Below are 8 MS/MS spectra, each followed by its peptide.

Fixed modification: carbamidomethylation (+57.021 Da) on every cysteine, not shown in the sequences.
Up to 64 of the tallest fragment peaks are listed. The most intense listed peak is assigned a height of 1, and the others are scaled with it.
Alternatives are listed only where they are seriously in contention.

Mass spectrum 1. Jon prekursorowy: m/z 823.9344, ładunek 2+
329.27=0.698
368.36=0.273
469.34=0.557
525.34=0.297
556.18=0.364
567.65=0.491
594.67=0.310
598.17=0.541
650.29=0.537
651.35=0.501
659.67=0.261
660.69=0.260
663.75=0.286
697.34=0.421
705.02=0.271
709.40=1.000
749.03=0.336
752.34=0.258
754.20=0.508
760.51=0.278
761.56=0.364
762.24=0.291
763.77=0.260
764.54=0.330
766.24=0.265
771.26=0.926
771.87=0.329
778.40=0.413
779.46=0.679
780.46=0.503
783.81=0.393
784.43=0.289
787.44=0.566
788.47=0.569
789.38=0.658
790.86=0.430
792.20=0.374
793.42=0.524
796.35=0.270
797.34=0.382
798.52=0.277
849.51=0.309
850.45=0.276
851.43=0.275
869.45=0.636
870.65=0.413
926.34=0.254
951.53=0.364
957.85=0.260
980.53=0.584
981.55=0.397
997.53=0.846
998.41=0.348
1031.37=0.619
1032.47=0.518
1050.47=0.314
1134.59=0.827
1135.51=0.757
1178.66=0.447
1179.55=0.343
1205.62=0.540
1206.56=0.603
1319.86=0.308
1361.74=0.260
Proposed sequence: NDVLAHQATVETVNK(+8.01), 99%
Mods: a heavy SILAC label on K15 | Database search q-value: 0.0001 | Neutral mass: 1645.854 Da
Peak labels:
329.27=0.698 (b3)
368.36=0.273 (y3)
469.34=0.557 (y4)
525.34=0.297 (b10^2)
556.18=0.364 (?)
567.65=0.491 (?)
594.67=0.310 (?)
598.17=0.541 (?)
650.29=0.537 (b6)
651.35=0.501 (?)
659.67=0.261 (?)
660.69=0.260 (?)
663.75=0.286 (?)
697.34=0.421 (y6)
705.02=0.271 (?)
709.40=1.000 (y13^2)
749.03=0.336 (?)
752.34=0.258 (?)
754.20=0.508 (?)
760.51=0.278 (b7-18)
761.56=0.364 (?)
762.24=0.291 (?)
763.77=0.260 (?)
764.54=0.330 (?)
766.24=0.265 (?)
771.26=0.926 (?)
771.87=0.329 (?)
778.40=0.413 (b7)
779.46=0.679 (?)
780.46=0.503 (?)
783.81=0.393 (?)
784.43=0.289 (?)
787.44=0.566 (?)
788.47=0.569 (?)
789.38=0.658 (?)
790.86=0.430 (?)
792.20=0.374 (?)
793.42=0.524 (?)
796.35=0.270 (?)
797.34=0.382 (?)
798.52=0.277 (?)
849.51=0.309 (b8)
850.45=0.276 (?)
851.43=0.275 (?)
869.45=0.636 (y8)
870.65=0.413 (y8 iso1)
926.34=0.254 (?)
951.53=0.364 (?)
957.85=0.260 (?)
980.53=0.584 (?)
981.55=0.397 (?)
997.53=0.846 (y9)
998.41=0.348 (y9 iso1)
1031.37=0.619 (?)
1032.47=0.518 (?)
1050.47=0.314 (?)
1134.59=0.827 (y10)
1135.51=0.757 (?)
1178.66=0.447 (b11)
1179.55=0.343 (b11 iso1)
1205.62=0.540 (y11)
1206.56=0.603 (?)
1319.86=0.308 (?)
1361.74=0.260 (b13-17)

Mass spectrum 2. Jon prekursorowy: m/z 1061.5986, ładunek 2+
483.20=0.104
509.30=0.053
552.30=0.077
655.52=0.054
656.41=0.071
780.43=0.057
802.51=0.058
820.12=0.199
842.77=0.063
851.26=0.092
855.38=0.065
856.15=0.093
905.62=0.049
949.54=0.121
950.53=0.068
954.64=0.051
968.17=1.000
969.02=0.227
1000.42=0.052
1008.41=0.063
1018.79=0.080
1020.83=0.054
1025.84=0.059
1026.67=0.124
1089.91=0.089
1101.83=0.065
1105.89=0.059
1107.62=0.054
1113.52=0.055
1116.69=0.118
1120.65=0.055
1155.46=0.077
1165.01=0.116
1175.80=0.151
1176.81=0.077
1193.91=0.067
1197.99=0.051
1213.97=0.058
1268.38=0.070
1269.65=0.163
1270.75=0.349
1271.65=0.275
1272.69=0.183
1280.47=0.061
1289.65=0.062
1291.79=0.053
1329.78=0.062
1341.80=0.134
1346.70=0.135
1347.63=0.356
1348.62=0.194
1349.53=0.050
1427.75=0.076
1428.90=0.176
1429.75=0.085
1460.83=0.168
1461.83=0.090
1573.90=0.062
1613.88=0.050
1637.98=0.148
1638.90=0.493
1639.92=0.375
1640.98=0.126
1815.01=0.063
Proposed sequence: FSSVQLLGDLLFHISGVTGK(+4.03), 90%
Mods: a SILAC label on K20 | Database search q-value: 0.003 | Neutral mass: 2121.183 Da
Peak labels:
483.20=0.104 (?)
509.30=0.053 (?)
552.30=0.077 (y6)
655.52=0.054 (?)
656.41=0.071 (?)
780.43=0.057 (?)
802.51=0.058 (y8)
820.12=0.199 (?)
842.77=0.063 (?)
851.26=0.092 (?)
855.38=0.065 (?)
856.15=0.093 (?)
905.62=0.049 (?)
949.54=0.121 (y9)
950.53=0.068 (y9 iso1)
954.64=0.051 (?)
968.17=1.000 (?)
969.02=0.227 (?)
1000.42=0.052 (?)
1008.41=0.063 (?)
1018.79=0.080 (?)
1020.83=0.054 (?)
1025.84=0.059 (?)
1026.67=0.124 (?)
1089.91=0.089 (?)
1101.83=0.065 (?)
1105.89=0.059 (?)
1107.62=0.054 (?)
1113.52=0.055 (?)
1116.69=0.118 (?)
1120.65=0.055 (?)
1155.46=0.077 (?)
1165.01=0.116 (?)
1175.80=0.151 (y11)
1176.81=0.077 (y11 iso1)
1193.91=0.067 (?)
1197.99=0.051 (?)
1213.97=0.058 (?)
1268.38=0.070 (?)
1269.65=0.163 (?)
1270.75=0.349 (?)
1271.65=0.275 (?)
1272.69=0.183 (?)
1280.47=0.061 (?)
1289.65=0.062 (?)
1291.79=0.053 (?)
1329.78=0.062 (y13-18)
1341.80=0.134 (?)
1346.70=0.135 (?)
1347.63=0.356 (y13)
1348.62=0.194 (y13 iso1)
1349.53=0.050 (?)
1427.75=0.076 (?)
1428.90=0.176 (?)
1429.75=0.085 (?)
1460.83=0.168 (y14)
1461.83=0.090 (y14 iso1)
1573.90=0.062 (y15)
1613.88=0.050 (?)
1637.98=0.148 (?)
1638.90=0.493 (?)
1639.92=0.375 (?)
1640.98=0.126 (?)
1815.01=0.063 (?)

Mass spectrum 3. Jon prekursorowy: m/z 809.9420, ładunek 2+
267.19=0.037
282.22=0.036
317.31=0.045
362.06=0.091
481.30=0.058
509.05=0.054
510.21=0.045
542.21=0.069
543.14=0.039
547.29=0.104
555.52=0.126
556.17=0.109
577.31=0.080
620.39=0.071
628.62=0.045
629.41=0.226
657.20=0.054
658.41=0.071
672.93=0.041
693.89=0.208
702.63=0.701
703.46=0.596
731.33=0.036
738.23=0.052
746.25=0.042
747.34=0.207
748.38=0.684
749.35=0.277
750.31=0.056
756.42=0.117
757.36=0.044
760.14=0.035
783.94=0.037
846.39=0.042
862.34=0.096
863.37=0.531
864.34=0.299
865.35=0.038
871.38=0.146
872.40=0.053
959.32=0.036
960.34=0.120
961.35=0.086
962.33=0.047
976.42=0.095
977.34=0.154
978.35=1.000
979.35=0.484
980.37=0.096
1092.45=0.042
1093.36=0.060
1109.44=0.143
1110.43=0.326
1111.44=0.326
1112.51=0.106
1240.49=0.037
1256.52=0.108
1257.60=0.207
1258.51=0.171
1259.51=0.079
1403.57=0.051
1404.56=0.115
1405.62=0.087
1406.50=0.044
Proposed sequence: TIFFK(+4.03)DDGNYK(+4.03)TR(+6.02), 99%
Mods: a SILAC label on K5, a SILAC label on K11 and a heavy SILAC label on R13 | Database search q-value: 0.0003 | Neutral mass: 1617.869 Da
Peak labels:
267.19=0.037 (?)
282.22=0.036 (y2)
317.31=0.045 (?)
362.06=0.091 (b3)
481.30=0.058 (a4)
509.05=0.054 (?)
510.21=0.045 (?)
542.21=0.069 (?)
543.14=0.039 (?)
547.29=0.104 (?)
555.52=0.126 (?)
556.17=0.109 (?)
577.31=0.080 (y4)
620.39=0.071 (?)
628.62=0.045 (?)
629.41=0.226 (y10^2)
657.20=0.054 (?)
658.41=0.071 (?)
672.93=0.041 (?)
693.89=0.208 (y11-18^2)
702.63=0.701 (y11^2)
703.46=0.596 (?)
731.33=0.036 (y6-17)
738.23=0.052 (?)
746.25=0.042 (?)
747.34=0.207 (?)
748.38=0.684 (y6)
749.35=0.277 (y6 iso1)
750.31=0.056 (?)
756.42=0.117 (b6)
757.36=0.044 (b6 iso1)
760.14=0.035 (?)
783.94=0.037 (?)
846.39=0.042 (y7-17)
862.34=0.096 (?)
863.37=0.531 (y7)
864.34=0.299 (y7 iso1)
865.35=0.038 (?)
871.38=0.146 (b7)
872.40=0.053 (b7 iso1)
959.32=0.036 (?)
960.34=0.120 (y8-18)
961.35=0.086 (?)
962.33=0.047 (?)
976.42=0.095 (?)
977.34=0.154 (?)
978.35=1.000 (y8)
979.35=0.484 (y8 iso1)
980.37=0.096 (?)
1092.45=0.042 (y9-18)
1093.36=0.060 (?)
1109.44=0.143 (?)
1110.43=0.326 (y9)
1111.44=0.326 (?)
1112.51=0.106 (?)
1240.49=0.037 (y10-17)
1256.52=0.108 (?)
1257.60=0.207 (y10)
1258.51=0.171 (y10 iso1)
1259.51=0.079 (?)
1403.57=0.051 (?)
1404.56=0.115 (y11)
1405.62=0.087 (y11 iso1)
1406.50=0.044 (?)

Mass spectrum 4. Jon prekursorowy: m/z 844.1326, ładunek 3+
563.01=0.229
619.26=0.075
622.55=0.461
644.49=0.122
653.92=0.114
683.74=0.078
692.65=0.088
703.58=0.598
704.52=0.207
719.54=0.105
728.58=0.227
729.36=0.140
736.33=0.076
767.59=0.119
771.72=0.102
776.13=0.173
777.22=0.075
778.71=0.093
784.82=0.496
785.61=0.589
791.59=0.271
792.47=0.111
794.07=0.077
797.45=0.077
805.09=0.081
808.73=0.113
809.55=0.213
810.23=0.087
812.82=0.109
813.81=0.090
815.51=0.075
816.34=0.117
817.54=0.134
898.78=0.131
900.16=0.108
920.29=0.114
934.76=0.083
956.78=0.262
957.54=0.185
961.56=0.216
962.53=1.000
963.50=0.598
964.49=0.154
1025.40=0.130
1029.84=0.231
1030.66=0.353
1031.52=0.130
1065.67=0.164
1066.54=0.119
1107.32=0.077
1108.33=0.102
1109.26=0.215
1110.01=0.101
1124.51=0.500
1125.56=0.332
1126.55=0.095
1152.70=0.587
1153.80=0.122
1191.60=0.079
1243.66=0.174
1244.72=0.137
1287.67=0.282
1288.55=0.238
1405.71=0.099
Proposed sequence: R(+6.02)LLSSAFDEVYPALPSDVQTAIK(+4.03), 85%
Mods: a heavy SILAC label on R1 and a SILAC label on K23 | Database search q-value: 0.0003 | Neutral mass: 2529.376 Da
Peak labels:
563.01=0.229 (b10^2)
619.26=0.075 (?)
622.55=0.461 (y12^2)
644.49=0.122 (b11^2)
653.92=0.114 (?)
683.74=0.078 (b12-18^2)
692.65=0.088 (?)
703.58=0.598 (y13^2)
704.52=0.207 (?)
719.54=0.105 (b13-18^2)
728.58=0.227 (b13^2)
729.36=0.140 (?)
736.33=0.076 (?)
767.59=0.119 (?)
771.72=0.102 (?)
776.13=0.173 (?)
777.22=0.075 (?)
778.71=0.093 (?)
784.82=0.496 (b14^2)
785.61=0.589 (?)
791.59=0.271 (?)
792.47=0.111 (?)
794.07=0.077 (?)
797.45=0.077 (?)
805.09=0.081 (?)
808.73=0.113 (?)
809.55=0.213 (?)
810.23=0.087 (?)
812.82=0.109 (?)
813.81=0.090 (?)
815.51=0.075 (?)
816.34=0.117 (?)
817.54=0.134 (?)
898.78=0.131 (?)
900.16=0.108 (?)
920.29=0.114 (?)
934.76=0.083 (b17^2)
956.78=0.262 (?)
957.54=0.185 (?)
961.56=0.216 (?)
962.53=1.000 (y9)
963.50=0.598 (y9 iso1)
964.49=0.154 (?)
1025.40=0.130 (b9)
1029.84=0.231 (?)
1030.66=0.353 (?)
1031.52=0.130 (?)
1065.67=0.164 (?)
1066.54=0.119 (?)
1107.32=0.077 (?)
1108.33=0.102 (?)
1109.26=0.215 (?)
1110.01=0.101 (?)
1124.51=0.500 (b10)
1125.56=0.332 (b10 iso1)
1126.55=0.095 (?)
1152.70=0.587 (?)
1153.80=0.122 (?)
1191.60=0.079 (?)
1243.66=0.174 (y12)
1244.72=0.137 (y12 iso1)
1287.67=0.282 (b11)
1288.55=0.238 (b11 iso1)
1405.71=0.099 (?)

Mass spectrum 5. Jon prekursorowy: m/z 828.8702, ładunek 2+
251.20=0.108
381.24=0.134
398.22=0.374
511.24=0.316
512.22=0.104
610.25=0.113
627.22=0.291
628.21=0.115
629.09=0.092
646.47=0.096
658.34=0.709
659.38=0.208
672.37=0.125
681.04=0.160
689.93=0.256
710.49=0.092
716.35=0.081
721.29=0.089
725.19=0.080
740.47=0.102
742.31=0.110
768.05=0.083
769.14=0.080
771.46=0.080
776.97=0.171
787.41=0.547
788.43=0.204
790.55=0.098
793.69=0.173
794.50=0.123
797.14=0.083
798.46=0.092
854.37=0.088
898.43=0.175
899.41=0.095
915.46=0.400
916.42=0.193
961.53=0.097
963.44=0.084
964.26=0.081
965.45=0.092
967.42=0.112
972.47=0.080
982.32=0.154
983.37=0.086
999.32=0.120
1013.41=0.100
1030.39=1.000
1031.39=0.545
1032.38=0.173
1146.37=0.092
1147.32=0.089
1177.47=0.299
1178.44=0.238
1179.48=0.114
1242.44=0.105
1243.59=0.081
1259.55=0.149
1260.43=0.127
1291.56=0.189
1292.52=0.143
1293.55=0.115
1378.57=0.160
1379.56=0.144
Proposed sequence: DYSNFDQEFLNEK(+8.01), 99%
Mods: a heavy SILAC label on K13 | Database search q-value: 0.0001 | Neutral mass: 1655.726 Da
Peak labels:
251.20=0.108 (?)
381.24=0.134 (?)
398.22=0.374 (y3)
511.24=0.316 (y4)
512.22=0.104 (y4 iso1)
610.25=0.113 (b5-17)
627.22=0.291 (b5)
628.21=0.115 (b5 iso1)
629.09=0.092 (?)
646.47=0.096 (y10^2)
658.34=0.709 (y5)
659.38=0.208 (y5 iso1)
672.37=0.125 (?)
681.04=0.160 (?)
689.93=0.256 (y11^2)
710.49=0.092 (?)
716.35=0.081 (?)
721.29=0.089 (?)
725.19=0.080 (b6-17)
740.47=0.102 (?)
742.31=0.110 (b6)
768.05=0.083 (?)
769.14=0.080 (?)
771.46=0.080 (y12^2)
776.97=0.171 (?)
787.41=0.547 (y6)
788.43=0.204 (y6 iso1)
790.55=0.098 (?)
793.69=0.173 (?)
794.50=0.123 (?)
797.14=0.083 (?)
798.46=0.092 (?)
854.37=0.088 (?)
898.43=0.175 (y7-17)
899.41=0.095 (y7-17 iso1)
915.46=0.400 (y7)
916.42=0.193 (y7 iso1)
961.53=0.097 (?)
963.44=0.084 (?)
964.26=0.081 (?)
965.45=0.092 (?)
967.42=0.112 (?)
972.47=0.080 (?)
982.32=0.154 (b8-17)
983.37=0.086 (b8-17 iso1)
999.32=0.120 (b8)
1013.41=0.100 (y8-17)
1030.39=1.000 (y8)
1031.39=0.545 (y8 iso1)
1032.38=0.173 (?)
1146.37=0.092 (b9)
1147.32=0.089 (?)
1177.47=0.299 (y9)
1178.44=0.238 (y9 iso1)
1179.48=0.114 (?)
1242.44=0.105 (b10-17)
1243.59=0.081 (b10-17 iso1)
1259.55=0.149 (b10)
1260.43=0.127 (b10 iso1)
1291.56=0.189 (y10)
1292.52=0.143 (y10 iso1)
1293.55=0.115 (?)
1378.57=0.160 (y11)
1379.56=0.144 (y11 iso1)

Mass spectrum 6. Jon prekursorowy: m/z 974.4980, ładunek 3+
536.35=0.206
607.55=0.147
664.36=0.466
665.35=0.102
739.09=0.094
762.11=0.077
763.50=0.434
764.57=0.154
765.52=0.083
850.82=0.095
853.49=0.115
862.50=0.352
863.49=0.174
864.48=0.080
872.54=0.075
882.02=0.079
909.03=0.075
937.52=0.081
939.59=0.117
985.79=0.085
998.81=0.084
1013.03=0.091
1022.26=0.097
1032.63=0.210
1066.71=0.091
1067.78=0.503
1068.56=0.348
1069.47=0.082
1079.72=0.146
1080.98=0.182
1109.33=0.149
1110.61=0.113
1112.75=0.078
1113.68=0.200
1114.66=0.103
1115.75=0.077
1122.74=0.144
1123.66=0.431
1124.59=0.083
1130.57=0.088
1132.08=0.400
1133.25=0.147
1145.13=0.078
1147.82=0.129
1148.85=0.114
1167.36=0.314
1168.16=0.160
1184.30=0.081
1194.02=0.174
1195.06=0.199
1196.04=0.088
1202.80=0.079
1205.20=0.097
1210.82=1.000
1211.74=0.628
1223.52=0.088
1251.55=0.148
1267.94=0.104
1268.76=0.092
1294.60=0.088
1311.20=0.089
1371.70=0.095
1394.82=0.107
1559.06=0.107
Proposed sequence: VSDSISAQYPVVDHEFDAVVVGAGGAGLR(+6.02), 99%
Mods: a heavy SILAC label on R29 | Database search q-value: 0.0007 | Neutral mass: 2920.472 Da
Peak labels:
536.35=0.206 (y6)
607.55=0.147 (?)
664.36=0.466 (y8)
665.35=0.102 (y8 iso1)
739.09=0.094 (?)
762.11=0.077 (?)
763.50=0.434 (y9)
764.57=0.154 (y9 iso1)
765.52=0.083 (?)
850.82=0.095 (?)
853.49=0.115 (?)
862.50=0.352 (y10)
863.49=0.174 (y10 iso1)
864.48=0.080 (?)
872.54=0.075 (?)
882.02=0.079 (?)
909.03=0.075 (?)
937.52=0.081 (y19^2)
939.59=0.117 (?)
985.79=0.085 (?)
998.81=0.084 (?)
1013.03=0.091 (?)
1022.26=0.097 (?)
1032.63=0.210 (y12)
1066.71=0.091 (?)
1067.78=0.503 (y21^2)
1068.56=0.348 (?)
1069.47=0.082 (?)
1079.72=0.146 (?)
1080.98=0.182 (?)
1109.33=0.149 (?)
1110.61=0.113 (?)
1112.75=0.078 (?)
1113.68=0.200 (?)
1114.66=0.103 (?)
1115.75=0.077 (?)
1122.74=0.144 (y22-18^2)
1123.66=0.431 (?)
1124.59=0.083 (?)
1130.57=0.088 (b11-17 or y13-17)
1132.08=0.400 (y22^2)
1133.25=0.147 (?)
1145.13=0.078 (?)
1147.82=0.129 (?)
1148.85=0.114 (?)
1167.36=0.314 (y23^2)
1168.16=0.160 (?)
1184.30=0.081 (?)
1194.02=0.174 (?)
1195.06=0.199 (?)
1196.04=0.088 (?)
1202.80=0.079 (?)
1205.20=0.097 (?)
1210.82=1.000 (y24^2)
1211.74=0.628 (?)
1223.52=0.088 (?)
1251.55=0.148 (?)
1267.94=0.104 (?)
1268.76=0.092 (?)
1294.60=0.088 (y14)
1311.20=0.089 (?)
1371.70=0.095 (?)
1394.82=0.107 (?)
1559.06=0.107 (?)

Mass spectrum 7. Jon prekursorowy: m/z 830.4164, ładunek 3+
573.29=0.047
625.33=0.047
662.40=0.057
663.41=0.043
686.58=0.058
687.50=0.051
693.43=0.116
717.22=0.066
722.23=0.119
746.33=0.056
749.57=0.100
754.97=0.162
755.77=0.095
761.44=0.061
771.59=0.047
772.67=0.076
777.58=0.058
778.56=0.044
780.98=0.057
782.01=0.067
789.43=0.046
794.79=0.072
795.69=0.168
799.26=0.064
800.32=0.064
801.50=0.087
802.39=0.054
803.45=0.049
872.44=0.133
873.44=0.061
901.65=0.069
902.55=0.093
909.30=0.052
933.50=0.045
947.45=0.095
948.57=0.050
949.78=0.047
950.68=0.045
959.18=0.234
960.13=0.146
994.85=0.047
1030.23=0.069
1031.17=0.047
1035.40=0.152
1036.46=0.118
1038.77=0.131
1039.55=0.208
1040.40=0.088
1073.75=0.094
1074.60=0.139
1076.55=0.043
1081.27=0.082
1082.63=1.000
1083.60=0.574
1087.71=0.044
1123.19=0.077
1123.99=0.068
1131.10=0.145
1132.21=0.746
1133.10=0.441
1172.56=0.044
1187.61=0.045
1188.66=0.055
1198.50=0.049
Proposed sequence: ILVSCNNQQDLQEWVEHLQK(+8.01), 99%
Mods: a heavy SILAC label on K20 | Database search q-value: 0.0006 | Neutral mass: 2488.227 Da
Peak labels:
573.29=0.047 (b5)
625.33=0.047 (?)
662.40=0.057 (y5)
663.41=0.043 (?)
686.58=0.058 (?)
687.50=0.051 (?)
693.43=0.116 (?)
717.22=0.066 (?)
722.23=0.119 (y17^3)
746.33=0.056 (?)
749.57=0.100 (?)
754.97=0.162 (?)
755.77=0.095 (?)
761.44=0.061 (y6)
771.59=0.047 (?)
772.67=0.076 (?)
777.58=0.058 (?)
778.56=0.044 (?)
780.98=0.057 (y12^2)
782.01=0.067 (?)
789.43=0.046 (?)
794.79=0.072 (?)
795.69=0.168 (?)
799.26=0.064 (?)
800.32=0.064 (?)
801.50=0.087 (b7)
802.39=0.054 (b7 iso1)
803.45=0.049 (?)
872.44=0.133 (?)
873.44=0.061 (?)
901.65=0.069 (?)
902.55=0.093 (?)
909.30=0.052 (?)
933.50=0.045 (?)
947.45=0.095 (y7)
948.57=0.050 (y7 iso1)
949.78=0.047 (?)
950.68=0.045 (?)
959.18=0.234 (y15^2)
960.13=0.146 (?)
994.85=0.047 (?)
1030.23=0.069 (?)
1031.17=0.047 (?)
1035.40=0.152 (?)
1036.46=0.118 (?)
1038.77=0.131 (b17-18^2 or y16^2)
1039.55=0.208 (?)
1040.40=0.088 (?)
1073.75=0.094 (?)
1074.60=0.139 (?)
1076.55=0.043 (y8)
1081.27=0.082 (?)
1082.63=1.000 (y17^2)
1083.60=0.574 (?)
1087.71=0.044 (?)
1123.19=0.077 (?)
1123.99=0.068 (?)
1131.10=0.145 (?)
1132.21=0.746 (y18^2)
1133.10=0.441 (?)
1172.56=0.044 (b10)
1187.61=0.045 (?)
1188.66=0.055 (y19^2)
1198.50=0.049 (?)

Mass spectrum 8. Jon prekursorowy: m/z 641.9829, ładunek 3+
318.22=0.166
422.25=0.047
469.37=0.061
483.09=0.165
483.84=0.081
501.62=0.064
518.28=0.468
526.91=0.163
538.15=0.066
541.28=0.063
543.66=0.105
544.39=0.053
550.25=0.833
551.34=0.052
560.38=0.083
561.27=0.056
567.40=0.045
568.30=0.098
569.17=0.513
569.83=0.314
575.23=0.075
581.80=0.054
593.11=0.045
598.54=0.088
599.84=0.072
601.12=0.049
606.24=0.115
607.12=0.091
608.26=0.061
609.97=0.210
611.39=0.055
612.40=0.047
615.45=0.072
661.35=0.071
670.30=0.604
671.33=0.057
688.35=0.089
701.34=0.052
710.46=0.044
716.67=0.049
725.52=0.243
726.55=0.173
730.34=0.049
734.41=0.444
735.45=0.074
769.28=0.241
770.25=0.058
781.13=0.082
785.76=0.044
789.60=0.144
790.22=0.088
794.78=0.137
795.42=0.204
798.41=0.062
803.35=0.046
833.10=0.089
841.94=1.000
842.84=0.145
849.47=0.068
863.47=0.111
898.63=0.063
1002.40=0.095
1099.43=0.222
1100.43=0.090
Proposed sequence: QLSQQSDGDR(+6.02)DLQEHR(+6.02), 99%
Mods: a heavy SILAC label on R10 and a heavy SILAC label on R16 | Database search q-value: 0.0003 | Neutral mass: 1922.927 Da
Peak labels:
318.22=0.166 (y2)
422.25=0.047 (?)
469.37=0.061 (?)
483.09=0.165 (?)
483.84=0.081 (?)
501.62=0.064 (?)
518.28=0.468 (?)
526.91=0.163 (?)
538.15=0.066 (?)
541.28=0.063 (?)
543.66=0.105 (?)
544.39=0.053 (?)
550.25=0.833 (?)
551.34=0.052 (?)
560.38=0.083 (y9-18^2)
561.27=0.056 (?)
567.40=0.045 (?)
568.30=0.098 (b5-17)
569.17=0.513 (y9^2)
569.83=0.314 (?)
575.23=0.075 (y4)
581.80=0.054 (?)
593.11=0.045 (?)
598.54=0.088 (?)
599.84=0.072 (?)
601.12=0.049 (?)
606.24=0.115 (?)
607.12=0.091 (?)
608.26=0.061 (?)
609.97=0.210 (b11-18^2)
611.39=0.055 (?)
612.40=0.047 (?)
615.45=0.072 (?)
661.35=0.071 (?)
670.30=0.604 (y11^2)
671.33=0.057 (?)
688.35=0.089 (y5)
701.34=0.052 (?)
710.46=0.044 (?)
716.67=0.049 (?)
725.52=0.243 (y12-18^2)
726.55=0.173 (?)
730.34=0.049 (?)
734.41=0.444 (y12^2)
735.45=0.074 (?)
769.28=0.241 (b7-18)
770.25=0.058 (?)
781.13=0.082 (?)
785.76=0.044 (?)
789.60=0.144 (y13-18^2)
790.22=0.088 (?)
794.78=0.137 (?)
795.42=0.204 (?)
798.41=0.062 (y13^2)
803.35=0.046 (y6)
833.10=0.089 (y14-18^2)
841.94=1.000 (y14^2)
842.84=0.145 (?)
849.47=0.068 (?)
863.47=0.111 (b15-18^2)
898.63=0.063 (y15^2)
1002.40=0.095 (?)
1099.43=0.222 (?)
1100.43=0.090 (?)

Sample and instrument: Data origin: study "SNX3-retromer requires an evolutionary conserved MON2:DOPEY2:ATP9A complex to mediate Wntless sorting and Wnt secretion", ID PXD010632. Material from Homo sapiens was analysed. The study identifies interaction partners of the retromer-associated sorting nexin SNX3 in human cells to understand how SNX3-retromer sorts the Wnt chaperone Wntless. GFP, GFP-SNX3 and GFP-SNX12 expressing RPE-1 cells were SILAC-labelled, immunoisolated with GFP traps, pooled and analysed together in one multiplexed LC-MS/MS dataset. The sample: strain: RPE-1; material: cell lysate; extract: GFP nanotrap immunoprecipitation; silac channels: GFP (light), GFP-SNX3 (medium), GFP-SNX12 (heavy). Digestion protease: trypsin. Fragmentation was carried out by CID, with LTQ Orbitrap Velos as the instrument. Fragment masses are of low resolution, good to about 0.5 m/z.